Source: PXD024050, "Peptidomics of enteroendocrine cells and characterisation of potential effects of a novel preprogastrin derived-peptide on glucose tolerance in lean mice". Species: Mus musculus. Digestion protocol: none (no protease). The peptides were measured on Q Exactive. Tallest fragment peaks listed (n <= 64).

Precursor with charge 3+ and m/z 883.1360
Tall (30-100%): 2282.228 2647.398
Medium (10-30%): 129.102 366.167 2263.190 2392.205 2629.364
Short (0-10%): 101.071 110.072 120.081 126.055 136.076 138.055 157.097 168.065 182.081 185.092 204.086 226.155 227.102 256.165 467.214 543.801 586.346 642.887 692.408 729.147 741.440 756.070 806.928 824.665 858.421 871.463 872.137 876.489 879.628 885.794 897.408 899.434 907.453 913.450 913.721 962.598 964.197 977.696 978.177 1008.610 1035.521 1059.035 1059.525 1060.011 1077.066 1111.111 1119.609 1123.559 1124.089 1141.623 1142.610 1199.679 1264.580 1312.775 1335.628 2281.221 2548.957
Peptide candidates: {"VGVFKNGRVEIIANDQGNRITPSY": "99%"}
Mods: none; Theoretical neutral mass: 2646.3878 Da; Mass error: -0.6 ppm; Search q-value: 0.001; Source protein: Endoplasmic reticulum chaperone BiP (Hspa5, P20029); Position in protein: 43-66; Measured neutral mass: 2646.386 Da; Stretches of unproven order: V1-G2, F4-K5, N6-E10, N14-D15, G17-I20, P22-S23
What each peak is:
101.07	imm. Q
120.08	imm. F
129.10	a(2)
136.08	imm. Y
157.10	b(2)
182.08	y(1)
256.17	b(3)
366.17	y(3)
467.21	y(4)
543.80	b(10)++
692.41	b(13)++
907.45	y(8)
1035.52	y(9)
1059.04	y(19)++
1141.62	b(21)++
1199.68	b(11)
1264.58	y(11)
1312.78	b(12)
1335.63	y(12)
2282.23	b(21)
2392.21	y(21)
2647.40	prec